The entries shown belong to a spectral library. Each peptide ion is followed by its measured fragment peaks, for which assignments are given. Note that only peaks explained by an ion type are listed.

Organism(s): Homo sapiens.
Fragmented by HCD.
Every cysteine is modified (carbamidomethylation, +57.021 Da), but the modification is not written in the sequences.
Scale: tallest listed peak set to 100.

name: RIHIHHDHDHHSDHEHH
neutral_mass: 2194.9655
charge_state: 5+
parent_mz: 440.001
mz_array: [110.072,156.077,204.130,253.093,267.109,275.125,280.122,293.136,340.125,345.809,372.143,381.151,387.860,390.152,404.167,407.251,422.179,429.838,433.547,436.398,436.598,436.799,437.000,449.681,455.244,477.184,492.341,505.179,513.867,518.211,520.336,523.773,546.587,559.238,559.554,581.287,635.287,649.817,657.395,692.762,743.288,761.295,909.481]
intensity_array: [100,37,3,8,4,8,5,3,3,7,3,3,5,3,3,16,4,3,4,14,13,6,3,7,10,3,6,4,6,6,9,4,5,4,6,17,5,5,8,3,4,5,3]
ann: ["imm. H","y1","b3++","int. HD","int. HE","y2-H2O","y4++","y2","int. HSD","y8+++","y6-H2O++","y6++","b9+++","int. HHD","y3-H2O","b3","y3","y10+++","b10+++","prec-H2O^5","prec-NH3^5","prec-NH3^5 iso1","prec-NH3^5 iso2","y7++","b7++","int. DHHS","a4","int. HDHD","y12+++","y8++","b4","b8++","b13+++","y4","y13+++","b9++","b15+++","b10++","b5","y11-H2O++","y6-H2O","y6","b7"]
Estimated confidence: 99%

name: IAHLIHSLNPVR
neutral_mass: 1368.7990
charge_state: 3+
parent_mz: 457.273
mz_array: [110.072,158.092,169.134,175.120,197.128,207.087,209.103,223.155,225.099,251.151,304.179,322.187,354.215,364.232,371.240,395.899,402.727,411.735,435.273,468.259,485.282,584.340,593.351,598.368,628.865,668.379,685.398,804.449,822.457,935.542,1048.625]
intensity_array: [100,6,9,35,10,4,44,9,7,44,7,71,17,9,62,6,22,22,21,25,50,5,8,33,23,5,83,8,85,80,38]
ann: ["imm. H","y1-NH3","int. PV-CO","y1","int. PV","int. HS-H2O","int. AH","int. HL-CO","int. HS","int. HL","b3-H2O","b3","y3-NH3","int. HLI","y3","y10+++","y7-H2O++","y7++","b4","y4-NH3","y4","y10-H2O++","y10++","y5","y11++","y6-NH3","y6","y7-H2O","y7","y8","y9"]
Estimated confidence: 99%

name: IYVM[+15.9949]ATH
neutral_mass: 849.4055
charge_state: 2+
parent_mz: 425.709
mz_array: [110.071,136.076,156.077,173.091,219.079,235.144,239.114,247.109,249.159,255.635,257.124,263.139,277.154,287.636,302.116,310.150,318.146,320.127,328.161,369.165,410.175,411.198,419.195,457.185,475.196,481.212,510.266,556.251,574.264,673.329,719.312,737.326]
intensity_array: [20,95,64,3,7,13,12,8,100,3,35,6,27,7,3,4,5,5,28,5,8,19,11,4,43,4,46,9,85,26,5,42]
ann: ["imm. H","imm. Y","y1","int. AT","int. M[+15.9949]A","int. YV-CO","y2-H2O","int. VM[+15.9949]","a2","y5-CH4SO++","y2","int. YV","b2","y5++","int. M[+15.9949]AT-H2O","y3-H2O","int. VM[+15.9949]A","int. M[+15.9949]AT","y3","y6++","int. YVM[+15.9949]","y4-CH4SO","int. VM[+15.9949]AT","y4-H2O","y4","int. YVM[+15.9949]A","y5-CH4SO","y5-H2O","y5","y6-CH4SO","y6-H2O","y6"]
Estimated confidence: 99%

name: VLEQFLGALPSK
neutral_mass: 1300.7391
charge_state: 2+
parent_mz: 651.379
mz_array: [120.081,129.066,129.103,130.087,147.113,157.097,185.092,185.165,213.160,215.139,216.134,234.146,240.099,243.134,258.109,261.160,313.188,331.198,371.195,387.168,389.217,405.180,444.283,515.322,572.341,685.426,943.531,960.556]
intensity_array: [17,7,12,6,16,3,31,57,29,10,5,14,21,8,7,3,11,100,7,16,3,3,16,3,42,24,7,6]
ann: ["imm. F","int. GA","y1-H2O","y1-NH3","y1","int. PS-CO","int. PS","a2","b2","int. LE-CO","y2-H2O","y2","int. EQ-H2O","int. LE","int. EQ","int. FL","y3-H2O","y3","int. LEQ","int. EQF-H2O","int. QFL","int. EQF","y4","y5","y6","y7","y9-NH3","y9"]
Estimated confidence: 99%

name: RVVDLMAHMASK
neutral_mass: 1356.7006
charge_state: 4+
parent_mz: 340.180
mz_array: [110.072,112.088,129.103,130.087,147.113,175.090,201.124,203.086,209.104,215.104,216.135,228.183,229.120,234.146,256.178,269.108,287.145,305.182,322.664,327.252,355.246,388.184,411.183,436.224,444.728,453.244,470.274,471.189,502.242,555.273,565.347,573.284,583.357,644.321,775.361]
intensity_array: [18,4,28,14,17,9,33,5,19,5,4,40,8,13,78,10,34,13,32,17,37,34,6,28,7,4,100,5,4,5,6,23,13,34,15]
ann: ["imm. H","imm. R-NH3","y1-H2O","y1-NH3","y1","int. MA-CO","int. DL-CO","int. MA","int. AH","int. VD","y2-H2O","a2","int. DL","y2","b2","int. HM","y5++","y3","y6++","a3","b3","y7++","int. AHMA","y4","y8++","b4-NH3","b4","int. MAHM","y9++","y5-H2O","b5-H2O","y5","b5","y6","y7"]
Estimated confidence: 90%